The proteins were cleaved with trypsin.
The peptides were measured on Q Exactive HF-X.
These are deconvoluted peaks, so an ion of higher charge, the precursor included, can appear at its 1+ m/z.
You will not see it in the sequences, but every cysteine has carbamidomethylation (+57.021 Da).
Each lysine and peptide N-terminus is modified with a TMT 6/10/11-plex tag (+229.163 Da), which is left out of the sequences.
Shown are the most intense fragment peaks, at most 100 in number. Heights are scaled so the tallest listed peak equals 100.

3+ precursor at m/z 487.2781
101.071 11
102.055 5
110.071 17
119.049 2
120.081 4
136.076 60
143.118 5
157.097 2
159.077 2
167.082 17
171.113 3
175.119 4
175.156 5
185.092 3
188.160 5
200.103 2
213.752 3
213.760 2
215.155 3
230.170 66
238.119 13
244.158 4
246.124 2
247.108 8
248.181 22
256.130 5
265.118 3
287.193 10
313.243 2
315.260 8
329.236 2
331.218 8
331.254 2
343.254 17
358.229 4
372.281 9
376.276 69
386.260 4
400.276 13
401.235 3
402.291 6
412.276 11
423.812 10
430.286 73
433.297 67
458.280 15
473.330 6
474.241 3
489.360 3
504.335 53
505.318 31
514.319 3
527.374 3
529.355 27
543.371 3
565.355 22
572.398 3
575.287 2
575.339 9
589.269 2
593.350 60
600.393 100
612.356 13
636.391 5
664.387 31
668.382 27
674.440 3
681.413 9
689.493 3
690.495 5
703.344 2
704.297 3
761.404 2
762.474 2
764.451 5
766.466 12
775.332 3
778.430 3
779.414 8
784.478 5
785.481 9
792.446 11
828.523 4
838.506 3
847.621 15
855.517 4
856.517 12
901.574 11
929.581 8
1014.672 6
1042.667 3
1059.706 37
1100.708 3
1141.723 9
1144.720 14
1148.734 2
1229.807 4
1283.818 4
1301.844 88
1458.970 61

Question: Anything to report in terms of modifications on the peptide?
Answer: No, nothing to report.

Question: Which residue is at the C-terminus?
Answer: K (lysine).

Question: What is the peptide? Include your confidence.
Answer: ISYAQYEK (0.99)

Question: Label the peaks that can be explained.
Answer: 376.276 is y1 +K, 505.318 is y2 +E, 668.382 is y3 +Y, 343.254 is b1 +I, 430.286 is b2 +S, 593.350 is b3 +Y, 664.387 is b4 +A, 792.446 is b5 +Q, 244.158 is y2-H2O^2, 778.430 is y4-H2O, 779.414 is y4-NH3, 412.276 is b2-H2O, 575.339 is b3-H2O, 315.260 is a1, 402.291 is a2, 565.355 is a3, 636.391 is a4, 764.451 is a5, 101.071 is immonium Q, 102.055 is immonium E, 136.076 is immonium Y, 230.170 is whole tag